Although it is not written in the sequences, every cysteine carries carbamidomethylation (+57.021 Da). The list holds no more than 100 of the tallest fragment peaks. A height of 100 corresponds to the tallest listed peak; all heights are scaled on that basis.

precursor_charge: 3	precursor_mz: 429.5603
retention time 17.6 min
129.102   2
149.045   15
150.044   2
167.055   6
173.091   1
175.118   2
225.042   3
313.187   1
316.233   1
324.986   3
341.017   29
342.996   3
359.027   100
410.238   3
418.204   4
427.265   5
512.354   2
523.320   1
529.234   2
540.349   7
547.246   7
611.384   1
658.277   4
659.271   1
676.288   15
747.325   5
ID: KVAQLAEENER (confidence 0.99)
Calculated monoisotopic mass: 1285.6626 Da; Backbone bonds with an ion: 6 of 10; Organism: Homo sapiens; Observed mass: 1285.659 Da; Order not shown by the fragments: K1-Q4, N9-E10
Annotated peaks:
y5+	676.288
b5+	540.349
y4+	547.246
b4+	427.265
y6+	747.325
y3+	418.204
y5-H2O+	658.277
b4-NH3+	410.238
y1+	175.118
y4-H2O+	529.234
a5+	512.354
b6+	611.384
b5-NH3+	523.320
internal-AQL	313.187

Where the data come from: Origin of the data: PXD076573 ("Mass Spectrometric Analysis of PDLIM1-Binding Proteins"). The sample analysed here came from Homo sapiens. Protease used: trypsin. Data were collected with HCD fragmentation on LTQ Orbitrap Elite.